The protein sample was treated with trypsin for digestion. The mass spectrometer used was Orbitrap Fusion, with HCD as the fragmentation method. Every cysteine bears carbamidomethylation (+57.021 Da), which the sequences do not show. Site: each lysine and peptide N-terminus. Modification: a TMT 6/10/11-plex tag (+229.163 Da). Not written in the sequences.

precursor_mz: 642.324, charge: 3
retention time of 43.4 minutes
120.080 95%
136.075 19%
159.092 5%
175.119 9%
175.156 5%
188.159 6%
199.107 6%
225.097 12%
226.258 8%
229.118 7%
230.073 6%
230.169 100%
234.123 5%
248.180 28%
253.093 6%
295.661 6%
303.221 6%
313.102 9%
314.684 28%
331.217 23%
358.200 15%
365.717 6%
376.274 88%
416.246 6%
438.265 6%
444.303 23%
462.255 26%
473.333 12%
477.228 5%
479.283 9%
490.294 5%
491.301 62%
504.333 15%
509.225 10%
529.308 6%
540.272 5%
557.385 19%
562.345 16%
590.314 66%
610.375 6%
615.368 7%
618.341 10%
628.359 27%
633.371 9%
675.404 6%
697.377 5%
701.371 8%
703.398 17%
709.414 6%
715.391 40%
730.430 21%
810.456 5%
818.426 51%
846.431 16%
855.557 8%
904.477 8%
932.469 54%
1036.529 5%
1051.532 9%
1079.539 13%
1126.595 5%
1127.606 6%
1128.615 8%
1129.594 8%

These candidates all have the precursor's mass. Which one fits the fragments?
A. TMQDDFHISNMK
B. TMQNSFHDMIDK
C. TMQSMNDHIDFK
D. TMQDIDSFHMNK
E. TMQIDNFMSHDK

E = TMQIDNFMSHDK.

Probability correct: 99%
Fragment matches: imm. F = 120.080, int SH = 225.097, int ID = 229.118, cleaved tag = 230.169, int HD = 253.093, a1 = 303.221, y3^2 = 314.684, b1 = 331.217, y4^2 = 358.200, y1 = 376.274, b2 = 462.255, y2 = 491.301, b3 = 590.314, y3 = 628.359, a4 = 675.404, y4-H2O = 697.377, b4 = 703.398, y4 = 715.391, b5 = 818.426, y5 = 846.431, a6 = 904.477, b6 = 932.469, b7 = 1079.539